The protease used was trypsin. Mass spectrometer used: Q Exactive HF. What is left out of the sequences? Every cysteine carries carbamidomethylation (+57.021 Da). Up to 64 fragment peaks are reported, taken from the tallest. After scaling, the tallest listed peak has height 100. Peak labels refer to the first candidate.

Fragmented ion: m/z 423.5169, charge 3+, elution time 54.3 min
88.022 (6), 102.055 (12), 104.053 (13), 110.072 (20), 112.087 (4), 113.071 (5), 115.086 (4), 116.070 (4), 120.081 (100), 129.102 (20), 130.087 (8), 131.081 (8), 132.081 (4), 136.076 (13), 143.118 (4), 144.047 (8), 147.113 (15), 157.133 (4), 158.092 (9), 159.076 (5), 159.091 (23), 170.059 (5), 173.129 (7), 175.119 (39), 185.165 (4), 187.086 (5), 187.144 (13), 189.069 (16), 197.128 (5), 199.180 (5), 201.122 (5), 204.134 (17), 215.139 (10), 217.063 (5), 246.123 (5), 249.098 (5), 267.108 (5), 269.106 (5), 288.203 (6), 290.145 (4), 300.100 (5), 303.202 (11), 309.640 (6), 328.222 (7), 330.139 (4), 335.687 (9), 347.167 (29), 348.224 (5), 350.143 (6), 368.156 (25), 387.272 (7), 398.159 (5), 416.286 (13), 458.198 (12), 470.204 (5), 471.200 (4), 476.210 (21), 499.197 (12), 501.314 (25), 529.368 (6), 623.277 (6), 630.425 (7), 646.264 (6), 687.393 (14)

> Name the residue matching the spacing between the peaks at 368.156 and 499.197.
Measured gap 131.041 versus residue mass 131.040: a match to methionine (M).

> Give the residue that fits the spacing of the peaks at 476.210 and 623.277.
A gap of 147.067 fits phenylalanine (F), residue mass 147.068.

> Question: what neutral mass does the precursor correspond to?
1267.529 Da, calculated as (m/z − 1.00728) × 3.

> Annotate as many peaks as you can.
ion	m/z
imm. E	102.06
imm. M	104.05
imm. H	110.07
imm. R-NH3	112.09
imm. F	120.08
y(1)-NH3	158.09
y(1)	175.12
y(2)	290.15
b(3)-H2O	350.14
b(3)	368.16
y(4)-H2O	458.20
a(4)	471.20
y(4)	476.21
b(4)	499.20
y(5)	623.28
b(5)	646.26

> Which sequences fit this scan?
TEHMFFGEDR, 98%

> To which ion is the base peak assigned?
You are looking at imm. F at m/z 120.081, which corresponds to the immonium ion of phenylalanine.

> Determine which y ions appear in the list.
y1, y2, y4 and y5.